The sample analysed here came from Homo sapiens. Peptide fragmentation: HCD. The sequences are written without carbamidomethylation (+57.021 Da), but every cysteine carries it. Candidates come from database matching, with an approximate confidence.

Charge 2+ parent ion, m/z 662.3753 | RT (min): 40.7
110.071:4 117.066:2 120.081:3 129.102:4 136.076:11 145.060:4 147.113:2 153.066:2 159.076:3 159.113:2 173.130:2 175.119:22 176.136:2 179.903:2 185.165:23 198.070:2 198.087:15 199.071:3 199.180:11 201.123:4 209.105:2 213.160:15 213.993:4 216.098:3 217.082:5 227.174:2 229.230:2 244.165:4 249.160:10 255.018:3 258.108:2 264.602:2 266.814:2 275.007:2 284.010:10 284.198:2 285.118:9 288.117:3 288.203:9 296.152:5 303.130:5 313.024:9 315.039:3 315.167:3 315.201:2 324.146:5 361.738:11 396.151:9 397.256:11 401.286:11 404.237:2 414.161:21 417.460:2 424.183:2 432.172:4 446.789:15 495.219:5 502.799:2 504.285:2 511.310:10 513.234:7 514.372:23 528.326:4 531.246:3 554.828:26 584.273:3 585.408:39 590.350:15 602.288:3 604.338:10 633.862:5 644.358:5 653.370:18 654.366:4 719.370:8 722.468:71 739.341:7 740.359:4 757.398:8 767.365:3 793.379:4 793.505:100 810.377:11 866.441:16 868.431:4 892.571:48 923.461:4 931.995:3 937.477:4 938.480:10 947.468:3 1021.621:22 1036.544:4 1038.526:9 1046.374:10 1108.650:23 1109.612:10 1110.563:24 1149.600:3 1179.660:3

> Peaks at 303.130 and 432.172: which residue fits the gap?
The match is glutamate (E): gap 129.042, residue mass 129.043.

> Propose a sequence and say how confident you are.
GSASEVAHALLLR (99%)

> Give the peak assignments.
y7: 793.505
y6: 722.468
y8: 892.571
y5: 585.408
y10 2+: 554.828
y10: 1108.650
y4: 514.372
y9: 1021.621
y1: 175.119
b5-H2O: 414.161
p-H2O 2+: 653.370
b3-H2O: 198.087
y11 2+: 590.350
y8 2+: 446.789
b9: 810.377
internal-LL-CO: 199.180
y6 2+: 361.738
y7 2+: 397.256
y3: 401.286
y9 2+: 511.310
y2: 288.203
b4-H2O: 285.118
b8: 739.341
b6-H2O: 513.234
y12 2+: 633.862
internal-SE: 217.082
b4: 303.130
b10: 923.461
b5: 432.172
b11: 1036.544
immonium H: 110.071
b2: 145.060
b6: 531.246
b7-H2O: 584.273
internal-SE-H2O: 199.071
internal-SA: 159.076
internal-ASE: 288.117
b3: 216.098
internal-AH: 209.105
internal-LL: 227.174
y9-NH3 2+: 502.799
a2: 117.066

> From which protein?
Ceramide kinase-like protein (CERKL, Q49MI3), residues 260 to 272.

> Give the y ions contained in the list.
y1, y2, y3, y4, y5, y6, y7, y8, y9, y10, y11 and y12.

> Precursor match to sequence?
We calculate m/z 662.3726, so the error is +4.1 ppm.